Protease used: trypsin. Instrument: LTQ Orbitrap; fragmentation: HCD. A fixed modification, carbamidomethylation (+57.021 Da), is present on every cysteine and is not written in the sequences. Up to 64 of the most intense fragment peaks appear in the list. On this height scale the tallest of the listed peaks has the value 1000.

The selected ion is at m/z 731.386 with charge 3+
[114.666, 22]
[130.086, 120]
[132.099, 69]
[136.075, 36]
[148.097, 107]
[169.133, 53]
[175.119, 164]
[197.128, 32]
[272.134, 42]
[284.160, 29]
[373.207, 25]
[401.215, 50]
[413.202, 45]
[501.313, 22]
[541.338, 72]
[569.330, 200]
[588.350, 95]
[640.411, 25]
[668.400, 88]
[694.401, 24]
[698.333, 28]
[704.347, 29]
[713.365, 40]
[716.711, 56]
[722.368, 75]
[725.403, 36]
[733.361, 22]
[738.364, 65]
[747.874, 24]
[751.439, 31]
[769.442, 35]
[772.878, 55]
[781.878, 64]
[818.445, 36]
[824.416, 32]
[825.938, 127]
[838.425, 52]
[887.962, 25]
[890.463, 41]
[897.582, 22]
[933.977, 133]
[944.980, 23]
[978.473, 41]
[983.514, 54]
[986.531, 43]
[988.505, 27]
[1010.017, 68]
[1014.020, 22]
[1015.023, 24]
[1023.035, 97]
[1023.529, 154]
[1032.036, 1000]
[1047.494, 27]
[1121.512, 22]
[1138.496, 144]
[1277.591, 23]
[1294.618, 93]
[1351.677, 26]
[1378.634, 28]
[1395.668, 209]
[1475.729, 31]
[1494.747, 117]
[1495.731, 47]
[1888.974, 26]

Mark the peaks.
y(1) 175.12; y(4) 501.31; y(5) 588.35; y(7) 818.45; y(8) 978.47; y(9) 1138.50; y(10) 1294.62; y(11) 1395.67; y(11) 2+ 698.33; y(12) 1494.75; y(12) 2+ 747.87; y(13) 2+ 825.94; y(14) 2+ 890.46; y(15) 2+ 933.98; y(16) 2+ 983.51; y(17) 2+ 1032.04; b(1) 130.09; y(2)-NH3 272.13; y(7)-NH3 2+ 401.22; y(10)-NH3 1277.59; y(11)-NH3 1378.63; y(17)-H2O 2+ 1023.04; y(17)-NH3 2+ 1023.53; int PV-CO 169.13; int PV 197.13; int PVS 284.16; int SEK(me2) 373.21; int PVSE 413.20; int PVSEK(me2) 569.33; int PVSEK(me2)V 668.40

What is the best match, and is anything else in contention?
(me2)-TPVSEK(me2)VTK(me2)CCTESLVNR
Confidence: 90%

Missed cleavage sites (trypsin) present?
No site was missed.